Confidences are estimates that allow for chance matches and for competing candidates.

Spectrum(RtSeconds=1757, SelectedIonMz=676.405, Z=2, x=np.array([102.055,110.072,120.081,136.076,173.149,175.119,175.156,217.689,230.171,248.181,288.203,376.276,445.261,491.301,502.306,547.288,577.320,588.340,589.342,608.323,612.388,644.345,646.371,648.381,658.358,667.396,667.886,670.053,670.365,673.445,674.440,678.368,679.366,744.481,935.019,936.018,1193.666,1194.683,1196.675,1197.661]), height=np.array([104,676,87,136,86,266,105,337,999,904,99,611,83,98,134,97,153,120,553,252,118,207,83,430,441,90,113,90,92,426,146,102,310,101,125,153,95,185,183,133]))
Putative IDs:
1. (tmt)-TNYAPSIK(tmt), 0.50
2. (tmt)-TNYAPSLK(tmt), 0.50
Neutral mass: 1350.795 Da
Peak annotations for the leading candidate:
  136.076 immonium Y
  230.171 cleaved tag
  376.276 y1
  445.261 b2
  608.323 b3
  667.396 p-H2O++
  667.886 p-NH3++
  673.445 y4
  679.366 b4
  744.481 y5

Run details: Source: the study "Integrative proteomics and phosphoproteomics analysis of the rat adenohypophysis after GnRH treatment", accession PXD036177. The sample analysed here came from Rattus norvegicus. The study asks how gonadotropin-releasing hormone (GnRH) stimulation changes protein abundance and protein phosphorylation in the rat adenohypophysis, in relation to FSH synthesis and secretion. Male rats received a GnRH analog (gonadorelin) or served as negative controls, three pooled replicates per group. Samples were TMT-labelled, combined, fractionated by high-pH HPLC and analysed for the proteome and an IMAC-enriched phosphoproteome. Recorded for this sample: material: adenohypophysis; multiplexed conditions: negative control and GnRH (gonadorelin) treated. The peptides come from proteins digested with trypsin. Run on Q Exactive HF, fragmented with HCD.